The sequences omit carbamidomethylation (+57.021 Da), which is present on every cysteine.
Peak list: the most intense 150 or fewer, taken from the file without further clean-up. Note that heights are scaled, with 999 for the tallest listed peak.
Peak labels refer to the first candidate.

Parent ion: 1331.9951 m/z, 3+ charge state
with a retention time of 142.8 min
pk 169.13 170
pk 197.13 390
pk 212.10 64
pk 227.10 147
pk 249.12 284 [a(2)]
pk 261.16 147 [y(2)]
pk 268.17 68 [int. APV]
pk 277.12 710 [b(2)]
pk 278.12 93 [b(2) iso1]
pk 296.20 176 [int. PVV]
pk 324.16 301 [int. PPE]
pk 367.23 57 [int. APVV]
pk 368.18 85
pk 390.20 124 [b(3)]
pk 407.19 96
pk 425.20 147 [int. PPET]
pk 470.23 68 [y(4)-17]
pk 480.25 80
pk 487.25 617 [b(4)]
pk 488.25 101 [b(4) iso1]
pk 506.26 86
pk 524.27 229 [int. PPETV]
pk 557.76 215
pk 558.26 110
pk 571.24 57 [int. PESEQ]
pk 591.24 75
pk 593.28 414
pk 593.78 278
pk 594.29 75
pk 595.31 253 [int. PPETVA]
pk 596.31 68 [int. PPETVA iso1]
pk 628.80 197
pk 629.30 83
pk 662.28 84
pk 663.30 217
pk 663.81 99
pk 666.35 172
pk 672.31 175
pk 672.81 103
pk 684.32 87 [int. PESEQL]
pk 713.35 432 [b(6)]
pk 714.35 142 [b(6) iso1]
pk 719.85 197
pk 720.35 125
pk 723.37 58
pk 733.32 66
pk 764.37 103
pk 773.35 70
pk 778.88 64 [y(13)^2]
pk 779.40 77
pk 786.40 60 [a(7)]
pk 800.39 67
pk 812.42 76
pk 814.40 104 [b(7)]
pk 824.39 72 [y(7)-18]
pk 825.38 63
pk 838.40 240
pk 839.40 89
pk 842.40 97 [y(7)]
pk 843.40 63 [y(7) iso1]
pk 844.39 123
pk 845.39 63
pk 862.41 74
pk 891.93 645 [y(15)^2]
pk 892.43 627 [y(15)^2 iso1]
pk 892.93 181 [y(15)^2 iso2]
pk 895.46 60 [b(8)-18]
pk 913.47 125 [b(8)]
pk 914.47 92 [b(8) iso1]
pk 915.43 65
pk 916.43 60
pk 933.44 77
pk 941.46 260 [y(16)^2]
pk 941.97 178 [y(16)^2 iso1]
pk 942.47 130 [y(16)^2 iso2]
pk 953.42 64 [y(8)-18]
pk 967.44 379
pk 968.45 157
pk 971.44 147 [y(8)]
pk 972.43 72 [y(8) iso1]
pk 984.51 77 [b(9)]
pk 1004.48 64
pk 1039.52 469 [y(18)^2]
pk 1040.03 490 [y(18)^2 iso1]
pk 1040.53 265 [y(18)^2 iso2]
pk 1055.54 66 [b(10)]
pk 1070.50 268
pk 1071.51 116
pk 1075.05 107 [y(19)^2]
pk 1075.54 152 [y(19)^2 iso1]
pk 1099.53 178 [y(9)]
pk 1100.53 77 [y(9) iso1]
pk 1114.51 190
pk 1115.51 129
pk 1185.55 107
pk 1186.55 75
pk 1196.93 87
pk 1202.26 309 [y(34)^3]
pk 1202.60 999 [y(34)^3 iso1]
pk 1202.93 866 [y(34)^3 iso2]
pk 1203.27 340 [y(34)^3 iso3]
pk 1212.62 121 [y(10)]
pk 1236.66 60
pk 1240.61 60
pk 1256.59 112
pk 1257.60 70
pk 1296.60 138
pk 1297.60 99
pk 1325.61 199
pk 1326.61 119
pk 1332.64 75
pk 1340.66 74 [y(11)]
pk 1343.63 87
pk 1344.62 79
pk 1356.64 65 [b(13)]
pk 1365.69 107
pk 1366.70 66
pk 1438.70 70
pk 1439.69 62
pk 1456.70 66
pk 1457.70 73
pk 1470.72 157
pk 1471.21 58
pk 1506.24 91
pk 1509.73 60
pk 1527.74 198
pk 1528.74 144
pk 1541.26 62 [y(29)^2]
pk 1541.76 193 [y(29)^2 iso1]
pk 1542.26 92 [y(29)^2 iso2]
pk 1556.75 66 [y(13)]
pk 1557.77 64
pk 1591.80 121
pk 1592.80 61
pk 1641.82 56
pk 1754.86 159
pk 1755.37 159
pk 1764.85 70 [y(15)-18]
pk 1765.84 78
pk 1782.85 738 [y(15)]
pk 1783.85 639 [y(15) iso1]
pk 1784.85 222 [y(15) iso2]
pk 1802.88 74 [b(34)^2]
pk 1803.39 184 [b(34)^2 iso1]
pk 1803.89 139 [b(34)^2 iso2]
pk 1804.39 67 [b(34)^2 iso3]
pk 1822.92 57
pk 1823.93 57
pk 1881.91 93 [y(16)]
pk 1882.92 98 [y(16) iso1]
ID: FELPPETVAAGDEFAASLAPVVPESEQLKEEPEPENK
Match confidence: confident
PTMs: none | Formula: C178H273N41O63 | Bonds covered: 21 of 36 | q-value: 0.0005 | Protein match: (thale cress) hypothetical protein (AXX17_At5g56720, A0A178UDG0) | Location: 234-270 | Measured neutral mass: 3992.963 Da | Order not shown by the fragments: F1-E2, P5-E6, G11-E13, F14-L18, P20-V21, P23-E24, S25-E26, E31-P34, N36-K37

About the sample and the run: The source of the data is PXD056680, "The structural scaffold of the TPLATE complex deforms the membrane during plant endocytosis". Sample species: Arabidopsis thaliana. For digestion, trypsin was used.